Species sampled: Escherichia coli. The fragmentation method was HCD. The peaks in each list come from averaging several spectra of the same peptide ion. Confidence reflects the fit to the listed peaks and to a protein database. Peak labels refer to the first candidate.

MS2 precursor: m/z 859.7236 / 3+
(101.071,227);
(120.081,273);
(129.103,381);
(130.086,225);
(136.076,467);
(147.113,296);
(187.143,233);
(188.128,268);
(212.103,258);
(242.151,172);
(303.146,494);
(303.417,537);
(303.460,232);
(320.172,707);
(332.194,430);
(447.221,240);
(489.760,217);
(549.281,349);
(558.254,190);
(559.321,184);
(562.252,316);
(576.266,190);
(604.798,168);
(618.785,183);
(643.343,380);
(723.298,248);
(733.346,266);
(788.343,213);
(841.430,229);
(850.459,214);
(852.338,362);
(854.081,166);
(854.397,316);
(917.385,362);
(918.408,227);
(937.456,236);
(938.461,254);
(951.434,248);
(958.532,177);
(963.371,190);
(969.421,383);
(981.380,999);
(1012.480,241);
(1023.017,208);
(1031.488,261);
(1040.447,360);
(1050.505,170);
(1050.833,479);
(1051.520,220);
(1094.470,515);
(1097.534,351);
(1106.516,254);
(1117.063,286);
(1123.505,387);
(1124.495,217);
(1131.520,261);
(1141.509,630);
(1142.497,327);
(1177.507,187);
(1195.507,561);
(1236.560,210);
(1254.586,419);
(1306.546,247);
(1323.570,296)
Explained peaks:
- imm. Q, 101.071
- imm. F, 120.081
- y1-H2O, 129.103
- y1-NH3, 130.086
- imm. Y, 136.076
- y1, 147.113
- int(LQ), 242.151
- b2-NH3, 303.146
- b2, 320.172
- y3, 332.194
- y4, 447.221
- y5-H2O, 558.254
- b9-H2O++, 562.252
- y5, 576.266
- y6, 723.298
- b12-H2O++, 733.346
- y7-CH4SO, 788.343
- y7, 852.338
- b6, 854.397
- y8-CH4SO, 917.385
- y8-H2O, 963.371
- b7, 969.421
- y8, 981.380
- b8, 1040.447
- y9, 1094.470
- b9-NH3, 1124.495
- y10-CH4SO, 1131.520
- b9, 1141.509
- b9 iso1, 1142.497
- y10-H2O, 1177.507
- y10, 1195.507
- b10, 1254.586
- y11-NH3, 1306.546
- y11, 1323.570
Match: YRWAF[Oxidation]NDATLQTIEEM[Oxidation]EDGQK
Estimated confidence: secure, 99%
Molecular formula: C111H165N29O40S | Bond coverage: 15 of 20 | Order not shown by the fragments: Y1-R2, W3-N6, G19-Q20